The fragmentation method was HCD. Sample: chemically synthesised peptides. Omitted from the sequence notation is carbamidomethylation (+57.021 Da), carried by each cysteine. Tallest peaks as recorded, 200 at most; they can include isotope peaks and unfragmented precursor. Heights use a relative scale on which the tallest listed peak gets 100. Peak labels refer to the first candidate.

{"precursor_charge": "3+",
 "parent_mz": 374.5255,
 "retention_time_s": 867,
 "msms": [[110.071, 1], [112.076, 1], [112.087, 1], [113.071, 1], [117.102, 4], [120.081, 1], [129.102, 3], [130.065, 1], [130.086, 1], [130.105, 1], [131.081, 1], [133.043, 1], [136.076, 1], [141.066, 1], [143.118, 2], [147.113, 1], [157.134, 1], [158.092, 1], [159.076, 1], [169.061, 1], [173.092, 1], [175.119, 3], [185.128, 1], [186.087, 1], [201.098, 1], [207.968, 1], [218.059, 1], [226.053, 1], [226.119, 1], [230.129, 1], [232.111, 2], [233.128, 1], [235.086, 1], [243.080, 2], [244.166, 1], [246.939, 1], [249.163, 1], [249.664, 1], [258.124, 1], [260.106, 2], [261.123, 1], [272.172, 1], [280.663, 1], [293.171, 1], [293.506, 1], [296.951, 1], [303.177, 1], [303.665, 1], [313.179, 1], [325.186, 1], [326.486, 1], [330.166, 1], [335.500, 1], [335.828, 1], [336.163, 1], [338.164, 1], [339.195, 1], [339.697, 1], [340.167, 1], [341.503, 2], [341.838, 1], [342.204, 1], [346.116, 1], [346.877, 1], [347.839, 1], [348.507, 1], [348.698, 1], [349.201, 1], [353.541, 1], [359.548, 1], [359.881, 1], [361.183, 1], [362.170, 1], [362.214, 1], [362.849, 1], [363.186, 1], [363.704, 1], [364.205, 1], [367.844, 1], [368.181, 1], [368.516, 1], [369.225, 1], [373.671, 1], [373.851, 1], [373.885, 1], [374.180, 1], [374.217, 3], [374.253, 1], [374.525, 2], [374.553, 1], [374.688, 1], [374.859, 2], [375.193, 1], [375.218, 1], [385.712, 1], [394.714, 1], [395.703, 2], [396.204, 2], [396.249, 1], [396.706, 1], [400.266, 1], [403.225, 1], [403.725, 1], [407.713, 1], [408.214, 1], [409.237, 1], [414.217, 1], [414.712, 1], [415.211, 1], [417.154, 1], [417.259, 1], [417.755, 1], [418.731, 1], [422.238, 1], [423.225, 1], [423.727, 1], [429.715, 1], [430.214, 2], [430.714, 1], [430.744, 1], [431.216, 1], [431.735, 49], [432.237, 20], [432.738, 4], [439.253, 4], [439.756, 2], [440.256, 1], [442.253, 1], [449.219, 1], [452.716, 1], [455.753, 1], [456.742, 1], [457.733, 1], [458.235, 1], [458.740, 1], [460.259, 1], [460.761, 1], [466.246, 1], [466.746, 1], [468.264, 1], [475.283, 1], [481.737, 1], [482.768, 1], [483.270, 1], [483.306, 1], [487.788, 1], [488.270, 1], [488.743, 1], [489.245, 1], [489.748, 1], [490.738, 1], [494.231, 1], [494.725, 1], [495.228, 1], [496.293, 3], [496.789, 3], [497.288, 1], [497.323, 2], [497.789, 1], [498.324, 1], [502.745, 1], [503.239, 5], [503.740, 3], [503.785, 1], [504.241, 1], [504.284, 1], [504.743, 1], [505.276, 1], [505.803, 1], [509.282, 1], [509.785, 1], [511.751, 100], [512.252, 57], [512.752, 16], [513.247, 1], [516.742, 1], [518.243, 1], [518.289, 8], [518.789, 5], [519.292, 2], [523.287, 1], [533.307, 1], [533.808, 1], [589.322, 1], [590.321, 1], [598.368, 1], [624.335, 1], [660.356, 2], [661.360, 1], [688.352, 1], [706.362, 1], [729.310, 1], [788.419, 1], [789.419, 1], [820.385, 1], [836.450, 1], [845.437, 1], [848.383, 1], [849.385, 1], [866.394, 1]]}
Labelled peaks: y1 +R (175.119); y2 +Q (303.177); y5++ +AFR (339.195); y6++ +Q (403.225); y7++ +G (431.735); y8++ +C (511.751); y8+++ (341.503); b2 +VC (260.106); y1-NH3 (158.092); y3-NH3 (442.253); y4-NH3 (589.322); y5-NH3 (660.356); y6-NH3 (788.419); y6-NH3++ (394.714); y7-NH3 (845.437); y7-NH3++ (423.225); y8-NH3++ (503.239); a2 (232.111); p+++ (374.525); int GQ (186.087); int CG (218.059); int CGQ (346.116); int CGQA (417.154); int FRQ (432.237); imm. R-NH3 (112.087); imm. F (120.081); imm. C(cam) (133.043); y5++ iso1 (339.697); y8+++ iso1 (341.838); p+++ iso1 (374.859); p+++ iso2 (375.193); y6++ iso1 (403.725); y7-NH3++ iso1 (423.727); y8-NH3++ iso1 (503.740); y8-NH3++ iso2 (504.241); y8-NH3++ iso3 (504.743); y8++ iso1 (512.252); y8++ iso2 (512.752); y4-NH3 iso1 (590.321); y5-NH3 iso1 (661.360); y6-NH3 iso1 (789.419)
Peptide: VCGQAFRQR 90%
Mods: only the fixed ones
Formula: C46H76N18O13S
Bonds covered: 6 of 8
Order not fixed by the main ion series: A5-R7